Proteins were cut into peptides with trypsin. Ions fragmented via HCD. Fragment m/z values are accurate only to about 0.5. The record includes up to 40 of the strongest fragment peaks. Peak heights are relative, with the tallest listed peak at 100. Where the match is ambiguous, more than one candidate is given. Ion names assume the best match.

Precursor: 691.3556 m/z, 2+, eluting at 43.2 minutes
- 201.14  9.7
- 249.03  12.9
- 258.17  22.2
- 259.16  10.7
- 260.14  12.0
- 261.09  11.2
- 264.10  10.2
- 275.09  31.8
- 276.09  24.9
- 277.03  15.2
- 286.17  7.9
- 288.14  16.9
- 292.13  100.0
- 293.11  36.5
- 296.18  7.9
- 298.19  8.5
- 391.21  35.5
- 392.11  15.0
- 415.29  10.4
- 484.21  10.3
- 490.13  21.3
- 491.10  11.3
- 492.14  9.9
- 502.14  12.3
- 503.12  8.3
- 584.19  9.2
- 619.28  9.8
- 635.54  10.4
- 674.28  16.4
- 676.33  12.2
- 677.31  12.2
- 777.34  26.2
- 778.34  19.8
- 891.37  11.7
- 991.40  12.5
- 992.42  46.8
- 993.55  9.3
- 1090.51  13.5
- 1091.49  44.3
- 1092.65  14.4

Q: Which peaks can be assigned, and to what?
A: 490.13 -> y4, 676.33 -> y5 +W, 777.34 -> y6 +T, 1090.51 -> y9 +VTI, 292.13 -> b2 +YQ, 258.17 -> y2-H2O, 275.09 -> b2-NH3, 264.10 -> a2, 391.21 -> y3 or b3, 991.40 -> y8 or b8

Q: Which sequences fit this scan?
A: YQVTITWVDEK
Estimated probability: 99%